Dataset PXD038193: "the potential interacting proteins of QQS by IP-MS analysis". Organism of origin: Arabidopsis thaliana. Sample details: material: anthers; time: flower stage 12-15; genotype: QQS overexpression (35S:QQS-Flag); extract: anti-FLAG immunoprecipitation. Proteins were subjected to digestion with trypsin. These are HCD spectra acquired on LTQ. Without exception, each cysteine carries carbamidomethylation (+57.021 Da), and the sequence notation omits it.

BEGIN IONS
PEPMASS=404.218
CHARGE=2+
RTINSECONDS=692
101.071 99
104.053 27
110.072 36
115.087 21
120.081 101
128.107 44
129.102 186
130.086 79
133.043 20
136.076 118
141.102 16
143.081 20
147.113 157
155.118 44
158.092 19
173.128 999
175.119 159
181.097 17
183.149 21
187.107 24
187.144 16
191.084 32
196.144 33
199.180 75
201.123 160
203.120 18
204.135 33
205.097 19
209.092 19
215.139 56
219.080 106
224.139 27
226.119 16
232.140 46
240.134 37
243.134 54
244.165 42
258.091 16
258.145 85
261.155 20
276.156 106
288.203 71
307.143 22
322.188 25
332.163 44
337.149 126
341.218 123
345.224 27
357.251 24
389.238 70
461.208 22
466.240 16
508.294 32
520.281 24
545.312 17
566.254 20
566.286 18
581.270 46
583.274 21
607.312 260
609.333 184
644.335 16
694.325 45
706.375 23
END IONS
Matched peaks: 173.13 [a(2)], 607.31 [y(5)], 129.10 [y(1)-H2O], 201.12 [b(2)], 147.11 [y(1)], 276.16 [y(2)], 219.08 [int. SM], 258.15 [y(2)-H2O], 130.09 [y(1)-NH3], 389.24 [y(3)], 215.14 [int. IE-CO], 243.13 [int. IE], 332.16 [int. SMI], 191.08 [int. SM-CO], 104.05 [Imm-M], 520.28 [y(4)], 187.11 [int. VS], 706.38 [y(6)], 461.21 [int. SMIE]
Top hit: TVSMIEK
Probability correct: 99%
Modifications: none; Elemental formula: C34H62N8O12S; Bonds covered: 6 of 6; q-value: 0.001; Species: Arabidopsis thaliana; Measured neutral mass: 806.421 Da; Residues the ladder does not order: none